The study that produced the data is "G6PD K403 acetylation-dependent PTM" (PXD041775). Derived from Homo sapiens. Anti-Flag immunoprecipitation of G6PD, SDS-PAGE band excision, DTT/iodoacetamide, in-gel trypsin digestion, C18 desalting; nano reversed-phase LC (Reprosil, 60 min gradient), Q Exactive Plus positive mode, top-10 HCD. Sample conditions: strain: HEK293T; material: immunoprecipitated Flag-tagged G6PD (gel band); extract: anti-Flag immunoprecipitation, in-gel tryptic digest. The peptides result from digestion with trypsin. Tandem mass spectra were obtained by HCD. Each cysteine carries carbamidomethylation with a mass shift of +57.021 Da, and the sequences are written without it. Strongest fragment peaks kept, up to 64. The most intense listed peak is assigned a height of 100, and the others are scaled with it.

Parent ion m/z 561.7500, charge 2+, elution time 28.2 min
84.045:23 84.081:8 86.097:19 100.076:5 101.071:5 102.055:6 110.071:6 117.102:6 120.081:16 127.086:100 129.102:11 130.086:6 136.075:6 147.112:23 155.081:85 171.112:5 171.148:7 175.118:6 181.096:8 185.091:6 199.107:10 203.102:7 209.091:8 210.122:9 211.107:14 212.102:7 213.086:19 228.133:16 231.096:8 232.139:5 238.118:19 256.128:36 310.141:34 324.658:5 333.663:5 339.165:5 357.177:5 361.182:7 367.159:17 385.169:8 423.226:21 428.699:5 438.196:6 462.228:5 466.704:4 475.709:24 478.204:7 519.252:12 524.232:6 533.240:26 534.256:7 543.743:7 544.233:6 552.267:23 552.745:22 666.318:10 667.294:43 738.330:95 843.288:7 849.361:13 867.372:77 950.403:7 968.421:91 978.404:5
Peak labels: 147.112 -> y1 +K; 310.141 -> y2 +M(diox); 423.226 -> y3 +L; 552.267 -> y4 +E; 667.294 -> y5 +D; 738.330 -> y6 +A; 867.372 -> y7 +E; 968.421 -> y8 +T; 533.240 -> y9^2 +P; 155.081 -> b2 +GP; 256.128 -> b3 +T; 385.169 -> b4 +E; 129.102 -> y1-H2O; 130.086 -> y1-NH3; 534.256 -> y4-H2O; 849.361 -> y7-H2O; 950.403 -> y8-H2O; 475.709 -> y8-H2O^2; 524.232 -> y9-H2O^2; 238.118 -> b3-H2O; 367.159 -> b4-H2O; 438.196 -> b5-H2O; 127.086 -> a2; 228.133 -> a3; 357.177 -> a4; 552.745 -> prec-H2O^2; 171.112 -> int PT-CO; 181.096 -> int PT-H2O; 199.107 -> int PT; 203.102 -> int TE-CO; 213.086 -> int TE-H2O; 231.096 -> int TE; 84.045 -> imm E-H2O; 84.081 -> imm K-NH3; 86.097 -> imm L/I; 102.055 -> imm E
Leading candidate: GPTEADELM(diox)K, 0.90
Modified residues: dioxidation on M9 | Formula: C45H75N11O20S | Precursor error: -5.0 ppm | Cleavages seen: 9 of 9 | Protein match: Glucose-6-phosphate 1-dehydrogenase (G6PD, P11413) | Protein positions: 488-497 | Precursor neutral mass: 1121.485 Da